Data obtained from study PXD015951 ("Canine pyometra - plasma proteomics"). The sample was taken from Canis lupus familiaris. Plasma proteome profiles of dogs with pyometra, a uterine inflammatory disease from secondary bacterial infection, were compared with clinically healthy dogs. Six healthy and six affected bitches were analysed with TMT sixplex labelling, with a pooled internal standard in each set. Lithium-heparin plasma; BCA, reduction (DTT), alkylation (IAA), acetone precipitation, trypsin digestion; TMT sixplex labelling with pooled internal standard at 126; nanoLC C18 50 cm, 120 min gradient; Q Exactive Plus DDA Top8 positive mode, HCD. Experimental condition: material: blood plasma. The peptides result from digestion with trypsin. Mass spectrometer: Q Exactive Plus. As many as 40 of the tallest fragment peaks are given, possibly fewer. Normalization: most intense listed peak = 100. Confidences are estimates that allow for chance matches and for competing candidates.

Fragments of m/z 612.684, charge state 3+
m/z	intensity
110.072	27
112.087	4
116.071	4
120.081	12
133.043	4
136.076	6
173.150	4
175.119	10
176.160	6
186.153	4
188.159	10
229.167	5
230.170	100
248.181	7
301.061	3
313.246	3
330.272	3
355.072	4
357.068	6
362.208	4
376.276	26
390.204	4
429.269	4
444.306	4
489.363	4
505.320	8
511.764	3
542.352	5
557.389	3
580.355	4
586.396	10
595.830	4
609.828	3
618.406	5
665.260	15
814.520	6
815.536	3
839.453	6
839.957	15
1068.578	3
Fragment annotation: [(376.276, "y1 +K[TMT6plex]"), (505.320, "y2 +E"), (618.406, "y3 +L"), (814.520, "y5 +PV"), (586.396, "y6++ +K[TMT6plex]"), (390.204, "b1 +[TMT6plex]-C[Carbamidomethyl]"), (665.260, "b3 +C[Carbamidomethyl]D"), (511.764, "b4++ +K[TMT6plex]"), (609.828, "b6++ +PV"), (362.208, "a1"), (133.043, "immonium C(cam)"), (230.170, "cleaved tag")]
Call: [TMT6plex]-C[Carbamidomethyl]C[Carbamidomethyl]DK[TMT6plex]PVLEK[TMT6plex]
Assignment confidence: 0.99
Mods: a TMT 6/10/11-plex tag on the N-terminus, carbamidomethylation on C1, carbamidomethylation on C2, a TMT 6/10/11-plex tag on K4 and a TMT 6/10/11-plex tag on K9 | Theoretical neutral mass: 1835.0254 Da | Share of listed intensity explained: 53% | Bond coverage: 6 of 8 | Protein's organism: Canis lupus